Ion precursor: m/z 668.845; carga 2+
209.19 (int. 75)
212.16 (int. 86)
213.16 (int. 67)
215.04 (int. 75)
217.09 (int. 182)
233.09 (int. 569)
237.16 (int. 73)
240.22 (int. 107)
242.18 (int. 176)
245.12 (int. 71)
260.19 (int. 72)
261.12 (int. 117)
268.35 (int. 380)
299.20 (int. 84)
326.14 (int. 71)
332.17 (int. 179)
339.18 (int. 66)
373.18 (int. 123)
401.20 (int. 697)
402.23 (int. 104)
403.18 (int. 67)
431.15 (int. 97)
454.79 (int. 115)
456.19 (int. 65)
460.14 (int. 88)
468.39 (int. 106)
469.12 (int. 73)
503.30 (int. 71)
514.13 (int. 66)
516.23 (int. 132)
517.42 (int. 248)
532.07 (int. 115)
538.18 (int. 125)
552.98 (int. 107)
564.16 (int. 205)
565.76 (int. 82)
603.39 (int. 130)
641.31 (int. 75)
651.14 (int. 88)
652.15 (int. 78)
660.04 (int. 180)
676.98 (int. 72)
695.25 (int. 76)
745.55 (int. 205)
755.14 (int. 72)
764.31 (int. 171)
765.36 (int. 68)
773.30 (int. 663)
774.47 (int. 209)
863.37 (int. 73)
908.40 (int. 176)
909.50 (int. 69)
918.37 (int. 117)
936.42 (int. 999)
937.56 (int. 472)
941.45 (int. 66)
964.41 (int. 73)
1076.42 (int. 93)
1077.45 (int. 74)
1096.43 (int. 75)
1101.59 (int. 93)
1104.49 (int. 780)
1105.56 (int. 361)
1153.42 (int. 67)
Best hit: KLTEMGIYPAVD
Reliability: very strong
Mods: none
Explained intensity: 57%
Backbone bonds with an ion: 6 of 11
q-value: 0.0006
From protein: ATP synthase subunit beta (atpD, P37809)
Protein positions: 334-345
Measured neutral mass: 1335.675 Da
Annotation: 215.04 = y2-H2O, 233.09 = y2, 242.18 = b2, 326.14 = b3-NH3, 401.20 = y4, 402.23 = y4 M+1, 517.42 = b9++, 552.98 = b10++, 564.16 = y5, 603.39 = b5, 773.30 = b7, 774.47 = b7 M+1, 908.40 = a8, 918.37 = b8-H2O, 936.42 = b8, 937.56 = b8 M+1, 1104.49 = b10, 1105.56 = b10 M+1

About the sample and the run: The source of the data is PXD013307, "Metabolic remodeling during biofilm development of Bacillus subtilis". Organism(s): Bacillus subtilis subsp. subtilis NCIB 3610 = ATCC 6051 = DSM 10. Experimental condition: strain: NCIB 3610; material: pellicle biofilm cells; time: 28 h. Digestion of the proteins employed trypsin. Fragment ions were generated by HCD. Low-resolution MS/MS; allow 0.5 m/z on fragment masses.